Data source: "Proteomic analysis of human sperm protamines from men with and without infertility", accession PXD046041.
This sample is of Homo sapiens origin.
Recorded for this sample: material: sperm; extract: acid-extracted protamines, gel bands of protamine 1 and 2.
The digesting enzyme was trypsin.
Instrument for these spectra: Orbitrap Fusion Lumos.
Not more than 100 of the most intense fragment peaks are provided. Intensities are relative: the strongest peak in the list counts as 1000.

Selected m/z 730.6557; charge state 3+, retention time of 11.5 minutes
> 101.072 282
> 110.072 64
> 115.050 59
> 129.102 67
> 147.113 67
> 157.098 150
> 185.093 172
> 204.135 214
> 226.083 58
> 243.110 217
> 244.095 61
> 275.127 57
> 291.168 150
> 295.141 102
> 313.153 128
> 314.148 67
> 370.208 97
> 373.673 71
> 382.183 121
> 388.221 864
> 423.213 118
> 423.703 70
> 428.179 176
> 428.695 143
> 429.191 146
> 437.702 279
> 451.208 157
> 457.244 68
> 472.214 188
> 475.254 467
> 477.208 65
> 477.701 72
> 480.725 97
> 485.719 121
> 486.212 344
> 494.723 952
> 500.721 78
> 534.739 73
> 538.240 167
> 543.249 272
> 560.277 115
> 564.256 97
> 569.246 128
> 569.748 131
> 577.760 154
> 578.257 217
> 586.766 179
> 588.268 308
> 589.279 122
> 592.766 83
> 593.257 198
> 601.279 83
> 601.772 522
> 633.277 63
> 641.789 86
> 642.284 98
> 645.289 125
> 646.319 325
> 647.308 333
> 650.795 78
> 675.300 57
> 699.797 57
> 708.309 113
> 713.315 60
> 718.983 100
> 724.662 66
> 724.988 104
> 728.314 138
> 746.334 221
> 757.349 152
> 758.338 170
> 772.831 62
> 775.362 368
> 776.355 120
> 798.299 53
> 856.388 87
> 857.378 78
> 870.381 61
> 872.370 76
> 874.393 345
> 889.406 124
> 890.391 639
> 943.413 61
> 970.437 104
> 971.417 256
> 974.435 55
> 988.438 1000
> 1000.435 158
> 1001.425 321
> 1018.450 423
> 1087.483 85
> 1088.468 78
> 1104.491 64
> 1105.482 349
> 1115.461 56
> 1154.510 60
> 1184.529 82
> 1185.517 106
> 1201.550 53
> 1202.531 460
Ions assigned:
101.072: Imm-Q
110.072: Imm-H
115.050: b2
129.102: y1-H2O
147.113: y1
157.098: internal PS-CO
185.093: internal PS
204.135: y2
226.083: b3-NH3
243.110: b3
244.095: internal QD
275.127: internal HH
291.168: y3
295.141: internal PSQ-H2O
313.153: internal PSQ
314.148: b4
370.208: y4-H2O
373.673: b8^2+
388.221: y4
423.213: a5
428.179: internal PSQD
428.695: b9-H2O^2+
429.191: b9-NH3^2+
437.702: b9^2+
451.208: b5
457.244: y5-H2O
475.254: y5
485.719: b10-H2O^2+
486.212: b10-NH3^2+
494.723: b10^2+
500.721: y10-H2O^2+
534.739: b11-NH3^2+
543.249: b11^2+
577.760: b12-H2O^2+
578.257: b12-NH3^2+
586.766: b12^2+
588.268: b6
592.766: y12-H2O^2+
593.257: y12-NH3^2+
601.772: y12^2+
641.789: b13-H2O^2+
642.284: b13-NH3^2+
645.289: b7
646.319: y7
650.795: b13^2+
699.797: b14-NH3^2+
708.309: b14^2+
724.662: prec-H2O^3+
724.988: prec-NH3^3+
746.334: b8
757.349: y8-H2O
758.338: y8-NH3
772.831: b15^2+
775.362: y8
856.388: b9-H2O
857.378: b9-NH3
870.381: y17^2+
874.393: b9
890.391: y9
970.437: b10-H2O
971.417: b10-NH3
974.435: y19^2+
988.438: b10
1000.435: y10-H2O
1001.425: y10-NH3
1018.450: y10
1105.482: y11
1154.510: b12-H2O
1184.529: y12-H2O
1185.517: y12-NH3
1202.531: y12
Hits:
1. GGQAHHGTQNPSQDQ[Deamidated]GNSPSGK (0.70)
2. GGQAHHGTQNPSQDQGN[Deamidated]SPSGK (0.25)
Species: Homo sapiens